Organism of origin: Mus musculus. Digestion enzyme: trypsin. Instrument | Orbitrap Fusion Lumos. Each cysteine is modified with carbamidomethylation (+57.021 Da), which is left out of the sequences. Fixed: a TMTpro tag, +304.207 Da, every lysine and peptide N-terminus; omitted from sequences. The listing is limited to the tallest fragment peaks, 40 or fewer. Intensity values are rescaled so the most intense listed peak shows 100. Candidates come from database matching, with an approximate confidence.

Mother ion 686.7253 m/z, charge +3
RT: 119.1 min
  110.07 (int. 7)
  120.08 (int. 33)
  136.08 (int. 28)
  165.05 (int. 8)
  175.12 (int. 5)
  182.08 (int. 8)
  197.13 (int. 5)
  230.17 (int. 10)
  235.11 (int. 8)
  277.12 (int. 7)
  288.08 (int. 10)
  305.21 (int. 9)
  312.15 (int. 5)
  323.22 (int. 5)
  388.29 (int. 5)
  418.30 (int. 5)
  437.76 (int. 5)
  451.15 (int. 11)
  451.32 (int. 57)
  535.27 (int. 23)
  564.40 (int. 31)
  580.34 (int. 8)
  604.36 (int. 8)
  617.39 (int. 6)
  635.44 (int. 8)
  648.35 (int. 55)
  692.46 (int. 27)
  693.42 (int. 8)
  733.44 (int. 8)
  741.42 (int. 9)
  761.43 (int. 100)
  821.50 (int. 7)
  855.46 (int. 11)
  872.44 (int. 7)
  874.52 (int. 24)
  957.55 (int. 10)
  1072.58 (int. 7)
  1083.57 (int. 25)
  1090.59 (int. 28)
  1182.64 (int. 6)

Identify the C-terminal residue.
Lysine (K)

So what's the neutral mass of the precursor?
Evaluating 3 × (m/z − 1.00728) gives 2057.154 Da.

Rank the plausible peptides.
* DDLLLTDFEGALK 99%

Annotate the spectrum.
120.08 -> imm. F, 277.12 -> internal FE, 305.21 -> intact tag, 451.32 -> y1+, 535.27 -> b2+, 564.40 -> y2+, 635.44 -> y3+, 648.35 -> b3+, 692.46 -> y4+, 733.44 -> a4+, 761.43 -> b4+, 821.50 -> y5+, 874.52 -> b5+, 957.55 -> b6-H2O+, 1072.58 -> b7-H2O+, 1090.59 -> b7+

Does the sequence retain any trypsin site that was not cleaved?
Zero.

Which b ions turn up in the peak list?
b2, b3, b4, b5 and b7.